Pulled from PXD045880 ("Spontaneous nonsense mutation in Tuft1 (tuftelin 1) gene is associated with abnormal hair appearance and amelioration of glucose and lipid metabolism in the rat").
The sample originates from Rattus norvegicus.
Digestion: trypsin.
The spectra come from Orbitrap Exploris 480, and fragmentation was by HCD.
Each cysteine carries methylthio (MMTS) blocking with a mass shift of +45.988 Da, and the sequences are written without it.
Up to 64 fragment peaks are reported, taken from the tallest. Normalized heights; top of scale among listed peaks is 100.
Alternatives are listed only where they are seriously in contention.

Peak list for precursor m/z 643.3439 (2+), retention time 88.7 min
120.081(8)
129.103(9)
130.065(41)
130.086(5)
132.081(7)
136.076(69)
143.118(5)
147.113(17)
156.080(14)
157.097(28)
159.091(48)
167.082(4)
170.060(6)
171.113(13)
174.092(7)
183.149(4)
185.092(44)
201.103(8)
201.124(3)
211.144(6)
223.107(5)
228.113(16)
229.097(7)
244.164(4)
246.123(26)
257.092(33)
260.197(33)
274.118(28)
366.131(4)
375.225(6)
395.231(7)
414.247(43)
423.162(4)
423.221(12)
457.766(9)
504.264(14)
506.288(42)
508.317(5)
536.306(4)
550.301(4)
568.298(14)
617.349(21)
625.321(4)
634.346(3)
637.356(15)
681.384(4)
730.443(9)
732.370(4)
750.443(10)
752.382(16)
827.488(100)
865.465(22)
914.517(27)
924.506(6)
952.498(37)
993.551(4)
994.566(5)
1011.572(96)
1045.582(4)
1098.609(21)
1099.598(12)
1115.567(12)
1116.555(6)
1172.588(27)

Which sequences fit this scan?
LGYSDITIFEK 0.90

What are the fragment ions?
{"120.081": "F immonium", "129.103": "y1-H2O+", "130.086": "y1-NH3+", "136.076": "Y immonium", "143.118": "a2+", "147.113": "y1+", "171.113": "b2+", "366.131": "internal-YSD", "423.221": "y3+", "536.306": "y4+", "637.356": "y5+", "750.443": "y6+", "865.465": "y7+", "952.498": "y8+", "1115.567": "y9+", "1172.588": "y10+"}
Likely co-fragmented peptide: WSPSPLIEDLK [z=2] - y2+ 260.197, b2+ 274.118, y3+ 375.225, y4+ 504.264, y5+ 617.349, y7+ 827.488, y8+ 914.517, y9+ 1011.572, y10+ 1098.609